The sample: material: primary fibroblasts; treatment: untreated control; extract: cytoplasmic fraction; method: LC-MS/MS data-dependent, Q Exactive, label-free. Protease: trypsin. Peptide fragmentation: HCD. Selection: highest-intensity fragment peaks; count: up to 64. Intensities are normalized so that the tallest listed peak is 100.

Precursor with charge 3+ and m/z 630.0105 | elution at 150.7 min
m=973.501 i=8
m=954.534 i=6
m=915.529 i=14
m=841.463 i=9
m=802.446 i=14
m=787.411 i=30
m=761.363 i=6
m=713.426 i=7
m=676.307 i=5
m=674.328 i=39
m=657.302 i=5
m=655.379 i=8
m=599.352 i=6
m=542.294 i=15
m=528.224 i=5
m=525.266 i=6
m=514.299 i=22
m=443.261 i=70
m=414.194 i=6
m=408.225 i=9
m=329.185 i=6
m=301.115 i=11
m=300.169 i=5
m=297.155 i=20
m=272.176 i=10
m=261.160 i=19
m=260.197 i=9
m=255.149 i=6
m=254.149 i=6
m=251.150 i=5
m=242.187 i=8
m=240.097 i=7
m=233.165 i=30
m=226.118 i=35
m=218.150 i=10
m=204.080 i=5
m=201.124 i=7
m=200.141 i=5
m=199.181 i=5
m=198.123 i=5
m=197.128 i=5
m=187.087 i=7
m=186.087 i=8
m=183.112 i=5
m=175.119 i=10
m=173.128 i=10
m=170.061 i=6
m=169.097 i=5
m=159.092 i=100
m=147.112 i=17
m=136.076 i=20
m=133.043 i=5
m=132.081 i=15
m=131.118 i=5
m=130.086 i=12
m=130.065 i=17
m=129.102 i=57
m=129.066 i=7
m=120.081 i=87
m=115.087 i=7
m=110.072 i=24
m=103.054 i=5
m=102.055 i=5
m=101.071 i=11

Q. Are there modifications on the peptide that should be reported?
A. Yes, carbamidomethylation on C11.

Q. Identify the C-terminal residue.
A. K, that is, lysine.

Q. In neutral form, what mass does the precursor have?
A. Evaluating 3 × (m/z − 1.00728) gives 1887.010 Da.

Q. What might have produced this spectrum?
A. FLLKDGQLWLC(+57.02)APQAK
Probability: 99%
Other contenders: nothing close

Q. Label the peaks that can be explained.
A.
147.112,y1
218.150,y2
443.261,y4
514.299,y5
674.328,y6
787.411,y7
973.501,y8
261.160,b2
802.446,b7
915.529,b8
129.102,y1-18
130.086,y1-17
200.141,y2-18
201.124,y2-17
329.185,y3-17
657.302,y6-17
599.352,b5-18
233.165,a2
169.097,int AP
186.087,int GQ
198.123,int PQ-28
226.118,int PQ
242.187,int LK
272.176,int LW-28
297.155,int APQ
300.169,int LW
301.115,int DGQ
101.071,imm(Q)
120.081,imm(F)
133.043,imm(C(cam))
159.092,imm(W)

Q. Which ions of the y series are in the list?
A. y1, y2, y4, y5, y6, y7 and y8.

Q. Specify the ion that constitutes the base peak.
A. m/z 159.092 corresponds to imm(W), i.e. the immonium ion of tryptophan.

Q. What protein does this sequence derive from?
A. Ubiquitin carboxyl-terminal hydrolase 9X (USP9X, Q93008), residues 663 to 678 (not unique: other genes encoding it, 1).